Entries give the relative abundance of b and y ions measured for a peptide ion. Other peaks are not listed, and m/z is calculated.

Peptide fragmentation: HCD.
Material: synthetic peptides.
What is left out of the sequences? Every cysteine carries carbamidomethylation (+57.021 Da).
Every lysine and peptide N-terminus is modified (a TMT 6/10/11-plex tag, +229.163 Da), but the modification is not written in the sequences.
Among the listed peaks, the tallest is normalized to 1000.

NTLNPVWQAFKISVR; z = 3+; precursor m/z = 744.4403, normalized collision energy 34
```
mz=175.119 int=333 y(1)
mz=344.213 int=190 b(1)
mz=361.219 int=95 y(3)
mz=445.261 int=190 b(2)
mz=474.303 int=95 y(4)
mz=489.819 int=48 y(6)++
mz=525.337 int=95 y(7)++
mz=558.345 int=238 b(3)
mz=589.366 int=95 y(8)++
mz=672.388 int=1000 b(4)
mz=682.406 int=286 y(9)++
mz=780.467 int=333 y(11)++
mz=831.561 int=48 y(5)
mz=837.488 int=95 y(12)++
mz=868.509 int=333 b(6)
mz=879.509 int=95 b(11)++
mz=894.030 int=48 y(13)++
mz=936.051 int=48 b(12)++
mz=944.554 int=95 y(14)++
mz=978.630 int=95 y(6)
mz=1029.101 int=95 b(14)++
mz=1049.667 int=143 y(7)
mz=1177.725 int=95 y(8)
mz=1363.805 int=95 y(9)
```

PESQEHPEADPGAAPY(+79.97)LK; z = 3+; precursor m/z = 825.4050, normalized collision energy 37
```
mz=376.276 int=410 y(1)
mz=415.225 int=590 y(4)++
mz=450.743 int=80 y(5)++
mz=456.266 int=90 b(2)
mz=469.232 int=400 b(6)++
mz=489.360 int=170 y(2)
mz=517.759 int=60 b(7)++
mz=543.298 int=80 b(3)
mz=563.299 int=80 y(8)++
mz=582.280 int=370 b(8)++
mz=617.799 int=150 b(9)++
mz=671.356 int=180 b(4)
mz=675.312 int=750 b(10)++
mz=732.389 int=80 y(3)
mz=752.349 int=130 b(12)++
mz=787.868 int=100 b(13)++
mz=800.399 int=750 b(5)
mz=823.386 int=50 b(14)++
mz=829.442 int=1000 y(4)
mz=900.479 int=240 y(5)
mz=937.458 int=570 b(6)
mz=971.516 int=70 y(6)
mz=1028.538 int=90 y(7)
mz=1125.591 int=250 y(8)
mz=1349.617 int=120 b(10)
```

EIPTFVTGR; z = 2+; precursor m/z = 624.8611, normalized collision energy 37
```
mz=175.119 int=250 y(1)
mz=232.140 int=50 y(2)
mz=333.188 int=60 y(3)
mz=359.213 int=1000 b(1)
mz=389.216 int=10 y(7)++
mz=432.257 int=40 y(4)
mz=472.297 int=580 b(2)
mz=569.350 int=20 b(3)
mz=579.325 int=60 y(5)
mz=670.397 int=330 b(4)
mz=680.373 int=70 y(6)
mz=777.425 int=790 y(7)
mz=817.466 int=420 b(5)
mz=890.509 int=380 y(8)
mz=916.534 int=120 b(6)
mz=1017.582 int=40 b(7)
```

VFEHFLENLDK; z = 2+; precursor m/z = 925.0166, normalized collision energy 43
```
mz=329.239 int=870 b(1)
mz=376.276 int=940 y(1)
mz=445.242 int=30 b(5)++
mz=476.307 int=570 b(2)
mz=491.303 int=180 y(2)
mz=604.387 int=90 y(3)
mz=605.350 int=1000 b(3)
mz=718.430 int=190 y(4)
mz=742.409 int=570 b(4)
mz=847.472 int=150 y(5)
mz=889.477 int=240 b(5)
mz=960.556 int=120 y(6)
mz=1002.561 int=120 b(6)
mz=1107.625 int=90 y(7)
mz=1131.604 int=50 b(7)
mz=1244.684 int=40 y(8)
mz=1245.646 int=70 b(8)
mz=1473.758 int=20 b(10)
```

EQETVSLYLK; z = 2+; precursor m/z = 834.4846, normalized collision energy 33
```
mz=359.213 int=440 b(1)
mz=376.276 int=1000 y(1)
mz=487.271 int=160 b(2)
mz=489.360 int=330 y(2)
mz=616.314 int=280 b(3)
mz=652.423 int=430 y(3)
mz=717.362 int=330 b(4)
mz=852.539 int=440 y(5)
mz=903.462 int=220 b(6)
mz=951.608 int=260 y(6)
mz=1016.546 int=260 b(7)
mz=1179.609 int=370 b(8)
mz=1181.698 int=140 y(8)
mz=1292.694 int=200 b(9)
```

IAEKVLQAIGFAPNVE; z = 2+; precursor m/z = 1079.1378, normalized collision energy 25
```
mz=247.129 int=10 y(2)
mz=343.254 int=30 b(1)
mz=361.172 int=10 y(3)
mz=414.291 int=10 b(2)
mz=458.225 int=930 y(4)
mz=529.262 int=260 y(5)
mz=543.334 int=20 b(3)
mz=656.424 int=70 b(8)++
mz=676.330 int=30 y(6)
mz=712.966 int=230 b(9)++
mz=733.352 int=100 y(7)
mz=741.476 int=120 b(10)++
mz=815.011 int=340 b(11)++
mz=846.436 int=40 y(8)
mz=850.529 int=1000 b(12)++
mz=899.056 int=10 b(13)++
mz=900.592 int=20 b(4)
mz=917.473 int=30 y(9)
mz=956.077 int=130 b(14)++
mz=999.660 int=30 b(5)
mz=1005.611 int=380 b(15)++
mz=1045.531 int=10 y(10)
mz=1112.744 int=40 b(6)
mz=1240.803 int=50 b(7)
mz=1311.840 int=50 b(8)
mz=1424.924 int=100 b(9)
mz=1481.946 int=20 b(10)
mz=1629.014 int=40 b(11)
mz=1700.051 int=70 b(12)
```

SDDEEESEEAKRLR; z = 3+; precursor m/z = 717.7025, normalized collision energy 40
```
mz=175.119 int=913 y(1)
mz=288.203 int=217 y(2)
mz=317.202 int=145 b(1)
mz=432.229 int=565 b(2)
mz=436.803 int=319 y(5)++
mz=501.324 int=319 y(6)++
mz=547.256 int=1000 b(3)
mz=609.362 int=435 y(8)++
mz=673.883 int=188 y(9)++
mz=676.299 int=464 b(4)
mz=738.404 int=116 y(10)++
mz=802.926 int=391 y(11)++
mz=805.341 int=435 b(5)
mz=854.402 int=87 b(11)++
mz=860.439 int=232 y(12)++
mz=917.953 int=72 y(13)++
mz=932.452 int=101 b(12)++
mz=934.384 int=362 b(6)
mz=988.994 int=565 b(13)++
mz=1150.458 int=87 b(8)
mz=1279.501 int=101 b(9)
```

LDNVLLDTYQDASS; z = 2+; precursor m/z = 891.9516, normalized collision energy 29
```
mz=193.082 int=90 y(2)
mz=264.119 int=10 y(3)
mz=343.254 int=20 b(1)
mz=379.146 int=40 y(4)
mz=458.281 int=70 b(2)
mz=507.205 int=90 y(5)
mz=572.324 int=90 b(3)
mz=670.268 int=30 y(6)
mz=671.393 int=520 b(4)
mz=784.477 int=1000 b(5)
mz=897.561 int=990 b(6)
mz=1012.588 int=710 b(7)
mz=1113.635 int=690 b(8)
mz=1276.699 int=390 b(9)
mz=1404.757 int=200 b(10)
mz=1519.784 int=120 b(11)
mz=1590.821 int=30 b(12)
```

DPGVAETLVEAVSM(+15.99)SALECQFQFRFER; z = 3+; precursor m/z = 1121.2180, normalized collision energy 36
```
mz=175.119 int=275 y(1)
mz=304.162 int=25 y(2)
mz=345.197 int=1000 b(1)
mz=441.733 int=75 y(6)++
mz=451.230 int=75 y(3)
mz=499.271 int=100 b(3)
mz=579.296 int=25 y(8)++
mz=598.340 int=200 b(4)
mz=659.311 int=100 y(9)++
mz=669.377 int=125 b(5)
mz=798.419 int=125 b(6)
mz=815.893 int=50 y(12)++
mz=859.409 int=25 y(13)++
mz=882.458 int=50 y(6)
mz=899.467 int=175 b(7)
mz=1012.551 int=200 b(8)
mz=1111.620 int=100 b(9)
mz=1240.662 int=100 b(10)
mz=1311.699 int=75 b(11)
mz=1410.768 int=50 b(12)
```

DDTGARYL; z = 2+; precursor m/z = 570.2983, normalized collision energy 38
```
mz=132.102 int=120 y(1)
mz=295.165 int=250 y(2)
mz=345.197 int=270 b(1)
mz=423.219 int=740 b(6)++
mz=451.266 int=50 y(3)
mz=460.224 int=1000 b(2)
mz=504.751 int=120 b(7)++
mz=561.272 int=230 b(3)
mz=579.325 int=110 y(5)
mz=618.293 int=500 b(4)
mz=680.373 int=880 y(6)
mz=689.330 int=370 b(5)
mz=795.400 int=340 y(7)
```

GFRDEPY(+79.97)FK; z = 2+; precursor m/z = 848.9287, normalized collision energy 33
```
mz=287.192 int=30 b(1)
mz=376.276 int=300 y(1)
mz=434.260 int=30 b(2)
mz=523.344 int=100 y(2)
mz=587.760 int=10 b(7)++
mz=590.361 int=170 b(3)
mz=632.302 int=50 y(7)++
mz=705.388 int=880 b(4)
mz=705.836 int=60 y(8)++
mz=834.431 int=930 b(5)
mz=863.427 int=1000 y(4)
mz=992.469 int=80 y(5)
mz=1107.496 int=120 y(6)
mz=1174.513 int=20 b(7)
mz=1321.582 int=40 b(8)
```

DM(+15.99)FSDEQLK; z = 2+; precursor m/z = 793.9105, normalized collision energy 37
```
mz=345.197 int=947 b(1)
mz=376.276 int=1000 y(1)
mz=489.360 int=463 y(2)
mz=492.233 int=116 b(2)
mz=617.418 int=337 y(3)
mz=639.301 int=53 b(3)
mz=726.333 int=21 b(4)
mz=746.461 int=695 y(4)
mz=841.360 int=126 b(5)
mz=861.488 int=242 y(5)
mz=948.520 int=295 y(6)
mz=970.403 int=63 b(6)
mz=1095.588 int=221 y(7)
mz=1098.461 int=74 b(7)
mz=1211.545 int=53 b(8)
mz=1242.624 int=11 y(8)
```

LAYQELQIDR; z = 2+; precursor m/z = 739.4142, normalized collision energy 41
```
mz=175.119 int=1000 y(1)
mz=290.146 int=90 y(2)
mz=343.254 int=480 b(1)
mz=403.230 int=80 y(3)
mz=414.291 int=500 b(2)
mz=531.289 int=80 y(4)
mz=577.355 int=350 b(3)
mz=644.373 int=230 y(5)
mz=705.413 int=350 b(4)
mz=773.415 int=70 y(6)
mz=834.456 int=540 b(5)
mz=901.474 int=60 y(7)
mz=947.540 int=130 b(6)
mz=1064.537 int=90 y(8)
mz=1075.599 int=60 b(7)
mz=1135.574 int=150 y(9)
mz=1303.710 int=60 b(9)
```